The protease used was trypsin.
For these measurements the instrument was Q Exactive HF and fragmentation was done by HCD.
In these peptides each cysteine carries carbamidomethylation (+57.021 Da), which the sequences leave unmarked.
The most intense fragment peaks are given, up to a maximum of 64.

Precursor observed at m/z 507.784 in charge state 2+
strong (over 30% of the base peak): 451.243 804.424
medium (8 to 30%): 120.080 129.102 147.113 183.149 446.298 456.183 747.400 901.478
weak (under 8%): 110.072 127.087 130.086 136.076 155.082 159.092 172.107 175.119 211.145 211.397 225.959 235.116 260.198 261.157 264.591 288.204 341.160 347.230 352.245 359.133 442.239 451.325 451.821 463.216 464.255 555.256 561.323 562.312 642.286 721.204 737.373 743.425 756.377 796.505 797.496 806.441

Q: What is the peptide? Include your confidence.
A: LPGWDVSLK - 99%

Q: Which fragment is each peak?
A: 147.113 -> y1 | 260.198 -> y2 | 347.230 -> y3 | 446.298 -> y4 | 561.323 -> y5 | 747.400 -> y6 | 804.424 -> y7 | 901.478 -> y8 | 451.243 -> y8(2+) | 211.145 -> b2 | 129.102 -> y1-18 | 130.086 -> y1-17 | 442.239 -> y8-18(2+) | 183.149 -> a2 | 127.087 -> internal-PG-28 | 155.082 -> internal-PG | 341.160 -> internal-PGW | 359.133 -> internal-GWD | 555.256 -> internal-PGWDV | 642.286 -> internal-PGWDVS | 159.092 -> imm W